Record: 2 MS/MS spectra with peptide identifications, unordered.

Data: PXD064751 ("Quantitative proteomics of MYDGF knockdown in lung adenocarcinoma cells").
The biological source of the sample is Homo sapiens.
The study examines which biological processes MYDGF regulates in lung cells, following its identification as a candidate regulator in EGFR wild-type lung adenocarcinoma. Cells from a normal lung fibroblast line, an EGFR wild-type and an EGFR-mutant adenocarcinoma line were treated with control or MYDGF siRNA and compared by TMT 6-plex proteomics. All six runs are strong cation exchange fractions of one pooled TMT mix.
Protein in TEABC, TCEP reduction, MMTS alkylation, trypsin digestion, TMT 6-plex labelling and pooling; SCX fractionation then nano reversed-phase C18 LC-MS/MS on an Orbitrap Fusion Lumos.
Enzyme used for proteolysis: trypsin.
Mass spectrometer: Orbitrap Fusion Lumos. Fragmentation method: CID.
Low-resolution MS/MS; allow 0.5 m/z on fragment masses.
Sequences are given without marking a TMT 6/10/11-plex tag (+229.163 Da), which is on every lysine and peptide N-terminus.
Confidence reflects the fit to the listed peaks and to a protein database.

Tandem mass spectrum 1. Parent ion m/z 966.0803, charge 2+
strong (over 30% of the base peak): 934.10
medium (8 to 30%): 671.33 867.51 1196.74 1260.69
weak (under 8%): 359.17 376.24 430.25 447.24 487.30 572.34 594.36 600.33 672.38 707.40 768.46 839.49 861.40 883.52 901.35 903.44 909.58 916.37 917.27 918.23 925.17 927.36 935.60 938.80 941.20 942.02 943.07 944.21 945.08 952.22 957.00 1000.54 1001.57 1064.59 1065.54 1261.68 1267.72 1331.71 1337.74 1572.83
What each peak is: 376.24 y1, 447.24 y2, 594.36 y3, 707.40 y4, 1064.59 y7, 1260.69 y9, 1331.71 y10, 487.30 b3, 600.33 b4, 671.33 b5, 867.51 b7, 1337.74 b11, 1196.74 a10, 957.00 precursor-H2O++, 672.38 b5 isotope, 1065.54 y7 isotope, 1261.68 y9 isotope
Suggested sequence: EAGLAPVPM(ox)IIFAK (99%)
Intensity explained: 37% | Cleavages seen: 8 of 13 | Species: Homo sapiens | Order not fixed by the main ion series: E1-G3, P6-V7, P8-I10

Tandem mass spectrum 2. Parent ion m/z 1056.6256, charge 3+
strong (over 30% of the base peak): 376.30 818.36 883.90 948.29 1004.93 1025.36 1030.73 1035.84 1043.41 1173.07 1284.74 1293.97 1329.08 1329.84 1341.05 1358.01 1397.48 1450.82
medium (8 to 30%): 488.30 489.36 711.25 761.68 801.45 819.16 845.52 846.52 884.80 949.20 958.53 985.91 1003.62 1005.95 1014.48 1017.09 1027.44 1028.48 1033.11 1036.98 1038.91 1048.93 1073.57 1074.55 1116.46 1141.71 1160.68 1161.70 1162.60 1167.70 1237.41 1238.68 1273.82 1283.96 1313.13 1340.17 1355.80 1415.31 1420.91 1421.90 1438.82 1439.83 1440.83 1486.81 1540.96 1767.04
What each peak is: 376.30 y1, 845.52 y5, 958.53 y6, 1073.57 y7, 1160.68 y8, 1273.82 y9, 1167.70 b8, 1238.68 b9, 1438.82 b11, 883.90 b14++, 948.29 b15++, 1004.93 b16++, 1283.96 b21++, 1420.91 b11-H2O, 761.68 b12-H2O++, 846.52 y5 isotope, 1421.90 b11-H2O isotope, 1439.83 b11 isotope
Suggested sequence: IQQLVQDIASLTLLEISDLNELLK (90%)
Intensity explained: 25% | Cleavages seen: 11 of 23 | Species: Homo sapiens | Order not fixed by the main ion series: I1-I8, S10-L11, T12-L14, N20-E21